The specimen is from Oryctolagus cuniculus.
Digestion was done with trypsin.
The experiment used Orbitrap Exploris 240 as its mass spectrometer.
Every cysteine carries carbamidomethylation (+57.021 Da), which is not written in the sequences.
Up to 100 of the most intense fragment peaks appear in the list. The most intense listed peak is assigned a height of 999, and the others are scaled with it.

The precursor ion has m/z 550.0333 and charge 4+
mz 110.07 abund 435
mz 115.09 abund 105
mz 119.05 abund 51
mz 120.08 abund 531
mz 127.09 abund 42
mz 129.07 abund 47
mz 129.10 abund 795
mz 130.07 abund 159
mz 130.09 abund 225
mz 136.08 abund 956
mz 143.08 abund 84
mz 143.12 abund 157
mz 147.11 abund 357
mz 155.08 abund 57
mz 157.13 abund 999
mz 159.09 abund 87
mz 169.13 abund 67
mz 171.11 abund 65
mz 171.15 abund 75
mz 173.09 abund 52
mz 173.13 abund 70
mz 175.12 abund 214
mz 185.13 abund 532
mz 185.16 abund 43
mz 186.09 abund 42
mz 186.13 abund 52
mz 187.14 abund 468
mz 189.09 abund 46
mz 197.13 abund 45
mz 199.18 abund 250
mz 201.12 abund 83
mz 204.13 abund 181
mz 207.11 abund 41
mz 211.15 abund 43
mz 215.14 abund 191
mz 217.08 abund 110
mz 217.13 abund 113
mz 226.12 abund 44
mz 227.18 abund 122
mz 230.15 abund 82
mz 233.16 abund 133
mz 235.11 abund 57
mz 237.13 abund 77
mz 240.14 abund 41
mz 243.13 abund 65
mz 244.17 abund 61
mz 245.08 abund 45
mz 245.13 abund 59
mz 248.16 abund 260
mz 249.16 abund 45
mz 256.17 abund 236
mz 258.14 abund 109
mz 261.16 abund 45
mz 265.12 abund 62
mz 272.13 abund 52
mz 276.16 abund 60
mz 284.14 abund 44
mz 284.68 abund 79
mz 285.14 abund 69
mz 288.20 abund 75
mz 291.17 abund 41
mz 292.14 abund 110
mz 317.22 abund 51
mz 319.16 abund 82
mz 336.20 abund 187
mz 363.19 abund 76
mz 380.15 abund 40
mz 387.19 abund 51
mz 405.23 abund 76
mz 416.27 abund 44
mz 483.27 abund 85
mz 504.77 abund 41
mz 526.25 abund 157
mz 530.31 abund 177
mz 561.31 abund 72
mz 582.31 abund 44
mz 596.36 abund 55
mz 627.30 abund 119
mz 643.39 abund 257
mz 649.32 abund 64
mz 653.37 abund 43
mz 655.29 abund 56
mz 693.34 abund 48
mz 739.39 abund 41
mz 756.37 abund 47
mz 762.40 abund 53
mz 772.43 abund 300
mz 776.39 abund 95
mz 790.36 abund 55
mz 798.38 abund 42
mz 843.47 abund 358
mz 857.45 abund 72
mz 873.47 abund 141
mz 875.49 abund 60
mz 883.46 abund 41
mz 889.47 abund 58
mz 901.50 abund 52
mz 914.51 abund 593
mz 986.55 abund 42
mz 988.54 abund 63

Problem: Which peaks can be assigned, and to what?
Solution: 136.08: immonium Y, 129.10: y1-H2O+, 120.08: immonium F, 110.07: immonium H, 147.11: y1+, 248.16: y2+, 130.09: y1-NH3+, 336.20: b3+, 526.25: y4+, 627.30: y5+, 159.09: immonium W, 483.27: b4+, 230.15: y2-H2O+, 363.19: y3+, 171.15: a2+, 649.32: y10-H2O++, 596.36: b5+, 790.36: y6+, 173.09: y3-H2O++, 653.37: b6+, 380.15: int(TYD)

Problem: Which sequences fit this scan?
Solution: VVHFLGQTKPWNYTYDTK (0.99)
Probable co-eluting peptide: ALAAELNQLR (2+, m/z 549.82): 175.12: y1+, 185.13: b2+, 256.17: b3+, 288.20: y2+, 530.31: y4+, 643.39: y5+, 772.43: y6+, 843.47: y7+, 914.51: y8+